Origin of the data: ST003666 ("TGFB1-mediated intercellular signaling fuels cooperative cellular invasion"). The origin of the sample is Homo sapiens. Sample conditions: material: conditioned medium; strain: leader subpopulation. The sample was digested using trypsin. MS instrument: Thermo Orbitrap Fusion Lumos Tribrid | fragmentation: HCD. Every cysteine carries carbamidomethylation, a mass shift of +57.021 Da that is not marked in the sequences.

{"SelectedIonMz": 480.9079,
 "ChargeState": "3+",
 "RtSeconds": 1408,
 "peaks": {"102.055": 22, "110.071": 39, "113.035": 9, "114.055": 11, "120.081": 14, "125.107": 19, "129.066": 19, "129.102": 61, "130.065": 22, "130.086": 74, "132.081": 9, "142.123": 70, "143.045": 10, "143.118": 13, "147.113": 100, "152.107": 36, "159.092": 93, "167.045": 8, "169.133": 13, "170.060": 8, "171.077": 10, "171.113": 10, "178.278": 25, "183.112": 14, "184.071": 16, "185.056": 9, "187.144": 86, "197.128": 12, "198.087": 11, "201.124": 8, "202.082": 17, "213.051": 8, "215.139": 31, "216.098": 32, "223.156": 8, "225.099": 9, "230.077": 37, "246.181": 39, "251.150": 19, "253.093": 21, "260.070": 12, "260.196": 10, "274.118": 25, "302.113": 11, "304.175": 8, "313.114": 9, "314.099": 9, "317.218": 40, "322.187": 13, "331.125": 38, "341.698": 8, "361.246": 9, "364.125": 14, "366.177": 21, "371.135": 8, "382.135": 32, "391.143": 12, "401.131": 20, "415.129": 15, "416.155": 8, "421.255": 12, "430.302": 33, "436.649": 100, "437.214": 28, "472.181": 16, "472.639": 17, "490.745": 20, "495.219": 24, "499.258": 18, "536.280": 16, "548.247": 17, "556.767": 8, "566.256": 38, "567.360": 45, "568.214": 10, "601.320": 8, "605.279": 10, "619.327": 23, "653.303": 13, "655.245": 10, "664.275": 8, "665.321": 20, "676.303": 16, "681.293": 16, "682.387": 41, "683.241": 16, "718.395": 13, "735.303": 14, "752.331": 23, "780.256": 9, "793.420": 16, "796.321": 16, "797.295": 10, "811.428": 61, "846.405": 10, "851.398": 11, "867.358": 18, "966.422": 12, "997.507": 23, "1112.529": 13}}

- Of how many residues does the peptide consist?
  The peptide has 12 residues.

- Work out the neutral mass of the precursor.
  That works out to 1439.702 Da: (m/z − 1.00728) × 3.

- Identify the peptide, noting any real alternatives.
  * LTNDWEDHLAVK: very high, 99%

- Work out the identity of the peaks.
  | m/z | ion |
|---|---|
| 102.06 | Imm-E |
| 110.07 | Imm-H |
| 129.10 | y1-H2O |
| 130.09 | y1-NH3 |
| 147.11 | y1 |
| 159.09 | Imm-W |
| 187.14 | a2 |
| 197.13 | b2-H2O |
| 215.14 | b2 |
| 246.18 | y2 |
| 313.11 | int(TND-H2O) |
| 317.22 | y3 |
| 322.19 | int(HLA) |
| 331.13 | int(TND) |
| 341.70 | y6++ |
| 364.13 | int(EDH-H2O) |
| 366.18 | int(DHL) |
| 382.14 | int(EDH) |
| 416.16 | int(NDW) |
| 421.26 | int(HLAV) |
| 430.30 | y4 |
| 437.21 | int(DHLA) |
| 490.75 | y8-NH3++ |
| 495.22 | int(EDHL) |
| 499.26 | y8++ |
| 556.77 | y9++ |
| 567.36 | y5 |
| 568.21 | int(WEDH) |
| 605.28 | y10-NH3++ |
| 682.39 | y6 |
| 793.42 | y7-H2O |
| 811.43 | y7 |
| 997.51 | y8 |
| 1112.53 | y9 |